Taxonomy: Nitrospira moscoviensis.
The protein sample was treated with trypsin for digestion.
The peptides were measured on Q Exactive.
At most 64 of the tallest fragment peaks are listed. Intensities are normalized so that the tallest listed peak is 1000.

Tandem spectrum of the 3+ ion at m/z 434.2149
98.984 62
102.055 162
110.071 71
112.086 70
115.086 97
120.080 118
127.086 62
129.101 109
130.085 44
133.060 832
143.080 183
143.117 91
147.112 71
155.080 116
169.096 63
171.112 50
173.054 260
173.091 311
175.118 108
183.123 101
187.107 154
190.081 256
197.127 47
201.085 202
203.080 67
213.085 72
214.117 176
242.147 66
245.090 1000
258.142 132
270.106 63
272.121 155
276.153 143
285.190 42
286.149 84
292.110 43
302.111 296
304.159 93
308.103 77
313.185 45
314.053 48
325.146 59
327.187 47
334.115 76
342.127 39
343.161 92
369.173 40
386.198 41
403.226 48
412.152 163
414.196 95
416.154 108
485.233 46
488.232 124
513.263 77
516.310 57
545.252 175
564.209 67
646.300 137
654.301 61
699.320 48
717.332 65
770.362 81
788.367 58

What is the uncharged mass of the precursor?
Using (m/z − 1.00728) × 3, the mass is 1299.623 Da.

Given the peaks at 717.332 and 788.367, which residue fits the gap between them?
The residue matching the gap of 71.035 is alanine (A), residue mass 71.037.

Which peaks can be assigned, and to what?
{"y1": 147.112, "y2": 276.153, "y4": 488.232, "y5": 545.252, "y6": 646.300, "y7": 717.332, "y8": 788.367, "b2": 201.085, "b3": 272.121, "b4": 343.161, "b5": 414.196, "b6": 513.263, "y1-H2O": 129.101, "y1-NH3": 130.085, "y2-H2O": 258.142, "y7-H2O": 699.320, "y8-H2O": 770.362, "b4-H2O": 325.146, "a2": 173.091, "a5": 386.198, "internal-AAA": 214.117, "internal-AAV": 242.147, "internal-GPD": 270.106, "internal-AAAV": 313.185, "internal-PDE": 342.127, "imm. E": 102.055}

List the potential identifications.
AEAAAVAATGPDEK, 99%